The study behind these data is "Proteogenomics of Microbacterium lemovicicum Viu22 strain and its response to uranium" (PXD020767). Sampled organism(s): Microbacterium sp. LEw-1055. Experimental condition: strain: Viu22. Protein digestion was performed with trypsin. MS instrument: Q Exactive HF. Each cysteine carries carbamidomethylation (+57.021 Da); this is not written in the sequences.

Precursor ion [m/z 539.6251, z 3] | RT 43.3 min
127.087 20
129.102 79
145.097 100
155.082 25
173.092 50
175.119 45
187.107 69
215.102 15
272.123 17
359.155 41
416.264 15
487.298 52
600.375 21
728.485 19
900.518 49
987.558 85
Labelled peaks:
mz,ion
175.12,y1 +R
416.26,y3 +LQ
487.30,y4 +A
600.38,y5 +I
728.49,y6 +K
900.52,y8 +GD
987.56,y9 +S
173.09,b2 +AT
155.08,b2-H2O
145.10,a2
187.11,int. VS
215.10,int. VD
272.12,int. GVD
359.16,int. SGVD
Call: ATSGVDVSGDKIALQR (0.99)
Mods: none
Formula: C67H117N21O25
Theoretical neutral mass: 1615.8529 Da
Precursor mass error: +0.3 ppm
Bonds covered: 8 of 15
Precursor neutral mass: 1615.853 Da
Residues whose order the peaks leave open: A1-T2, S3-V7, G9-D10, L14-Q15